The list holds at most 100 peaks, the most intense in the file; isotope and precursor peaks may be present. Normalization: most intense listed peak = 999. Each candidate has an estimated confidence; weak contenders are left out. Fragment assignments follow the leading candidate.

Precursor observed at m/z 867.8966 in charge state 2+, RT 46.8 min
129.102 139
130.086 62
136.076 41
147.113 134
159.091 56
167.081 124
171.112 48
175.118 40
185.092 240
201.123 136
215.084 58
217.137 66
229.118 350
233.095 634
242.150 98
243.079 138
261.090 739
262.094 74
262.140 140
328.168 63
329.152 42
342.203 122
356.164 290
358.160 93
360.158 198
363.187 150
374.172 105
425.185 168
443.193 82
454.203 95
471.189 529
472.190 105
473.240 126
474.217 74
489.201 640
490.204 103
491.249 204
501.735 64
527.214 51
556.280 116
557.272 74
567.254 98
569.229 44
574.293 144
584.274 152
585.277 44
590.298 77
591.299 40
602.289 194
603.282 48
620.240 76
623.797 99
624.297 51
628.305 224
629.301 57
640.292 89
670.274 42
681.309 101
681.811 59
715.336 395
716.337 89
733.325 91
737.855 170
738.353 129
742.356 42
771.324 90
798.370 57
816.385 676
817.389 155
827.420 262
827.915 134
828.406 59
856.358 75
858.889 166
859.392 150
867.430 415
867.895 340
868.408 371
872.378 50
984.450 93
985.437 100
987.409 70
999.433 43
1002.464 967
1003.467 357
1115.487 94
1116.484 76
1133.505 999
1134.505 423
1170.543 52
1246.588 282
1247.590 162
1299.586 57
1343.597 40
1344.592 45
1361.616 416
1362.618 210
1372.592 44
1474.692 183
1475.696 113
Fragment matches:
- 147.113: y1
- 262.140: y2
- 363.187: y3
- 491.249: y4
- 628.305: y5
- 715.336: y6
- 816.385: y7
- 1002.464: y8
- 501.735: y8²⁺
- 1133.505: y9
- 567.254: y9²⁺
- 1246.588: y10
- 623.797: y10²⁺
- 1361.616: y11
- 681.309: y11²⁺
- 1474.692: y12
- 737.855: y12²⁺
- 261.090: b2
- 374.172: b3
- 489.201: b4
- 602.289: b5
- 733.325: b6
- 1372.592: b11
- 129.102: y1-H2O
- 130.086: y1-NH3
- 473.240: y4-H2O
- 474.217: y4-NH3
- 798.370: y7-H2O
- 984.450: y8-H2O
- 985.437: y8-NH3
- 1115.487: y9-H2O
- 1343.597: y11-H2O
- 1344.592: y11-NH3
- 243.079: b2-H2O
- 356.164: b3-H2O
- 471.189: b4-H2O
- 584.274: b5-H2O
- 233.095: a2
- 574.293: a5
- 858.889: precursor-H2O²⁺
- 867.895: precursor²⁺
- 201.123: internal-LD-CO
- 229.118: internal-LD
- 342.203: internal-LDI
- 360.158: internal-MLD
- 454.203: internal-TSHQ
- 159.091: W immonium
- 262.094: b2 iso1
- 472.190: b4-H2O iso1
- 490.204: b4 iso1
- 585.277: b5-H2O iso1
- 624.297: y10²⁺ iso1
- 681.811: y11²⁺ iso1
- 716.337: y6 iso1
- 738.353: y12²⁺ iso1
- 817.389: y7 iso1
- 859.392: precursor-H2O²⁺ iso1
- 1003.467: y8 iso1
- 1116.484: y9-H2O iso1
- 1134.505: y9 iso1
- 1247.590: y10 iso1
- 1362.618: y11 iso1
- 1475.696: y12 iso1
Leading candidate: EMLDIMWTSHQTDK
Match probability: 0.99
PTMs: none
Elemental formula: C74H115N19O25S2
Calculated mass: 1733.7753 Da
Precursor mass error: +1.9 ppm
Protein's organism: Psylliodes chrysocephalus
Precursor neutral mass: 1733.779 Da
Residues whose order the peaks leave open: E1-M2

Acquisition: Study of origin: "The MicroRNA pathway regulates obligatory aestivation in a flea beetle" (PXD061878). The sample was taken from Psylliodes chrysocephalus. Conditions of this sample: material: whole body, adult females (pool of 4). For digestion, trypsin was used. Instrument: Q Exactive; fragmentation: HCD.